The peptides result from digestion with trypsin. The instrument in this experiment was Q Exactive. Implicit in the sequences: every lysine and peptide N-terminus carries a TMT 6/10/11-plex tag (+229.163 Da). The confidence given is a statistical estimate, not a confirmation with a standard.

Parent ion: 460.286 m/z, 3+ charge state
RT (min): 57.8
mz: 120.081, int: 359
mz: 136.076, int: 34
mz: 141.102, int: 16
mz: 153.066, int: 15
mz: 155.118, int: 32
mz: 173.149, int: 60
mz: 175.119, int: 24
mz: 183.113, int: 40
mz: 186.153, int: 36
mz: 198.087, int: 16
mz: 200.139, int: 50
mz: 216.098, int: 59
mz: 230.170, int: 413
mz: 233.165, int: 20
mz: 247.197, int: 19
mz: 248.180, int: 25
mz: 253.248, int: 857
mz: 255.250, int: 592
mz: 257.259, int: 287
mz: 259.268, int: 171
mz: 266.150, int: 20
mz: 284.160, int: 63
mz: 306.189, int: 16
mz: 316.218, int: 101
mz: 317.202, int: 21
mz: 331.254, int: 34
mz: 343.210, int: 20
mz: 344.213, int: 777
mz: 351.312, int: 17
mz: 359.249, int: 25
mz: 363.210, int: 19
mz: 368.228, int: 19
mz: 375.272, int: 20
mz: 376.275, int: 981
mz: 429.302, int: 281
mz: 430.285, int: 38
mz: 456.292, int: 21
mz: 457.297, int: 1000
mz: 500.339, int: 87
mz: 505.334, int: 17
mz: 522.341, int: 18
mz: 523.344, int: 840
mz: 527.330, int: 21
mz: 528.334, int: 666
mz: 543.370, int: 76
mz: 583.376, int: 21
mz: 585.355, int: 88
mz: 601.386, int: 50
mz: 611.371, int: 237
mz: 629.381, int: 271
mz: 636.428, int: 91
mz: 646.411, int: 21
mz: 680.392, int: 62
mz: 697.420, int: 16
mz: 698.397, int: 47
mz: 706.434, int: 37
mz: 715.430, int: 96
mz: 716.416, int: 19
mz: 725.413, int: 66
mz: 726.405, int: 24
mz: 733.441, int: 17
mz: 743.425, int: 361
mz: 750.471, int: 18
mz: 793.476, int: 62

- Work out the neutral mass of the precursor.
  1377.836 Da, calculated as (m/z − 1.00728) × 3.

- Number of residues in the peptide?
  It contains 8 residues.

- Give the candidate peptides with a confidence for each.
  NLATNLFK
Confidence in the match: confident

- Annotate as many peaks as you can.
  y1 = 376.275, y2 = 523.344, y3 = 636.428, y4 = 750.471, b1 = 344.213, b2 = 457.297, b3 = 528.334, b4 = 629.381, b5 = 743.425, y1-17 = 359.249, y2-18 = 505.334, y4-17 = 733.441, b4-18 = 611.371, b5-18 = 725.413, b5-17 = 726.405, a1 = 316.218, a2 = 429.302, a3 = 500.339, a4 = 601.386, a5 = 715.430, internal TN-18 = 198.087, internal TN = 216.098, imm. F = 120.081, tag ion = 230.170

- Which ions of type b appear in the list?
  b1, b2, b3, b4 and b5.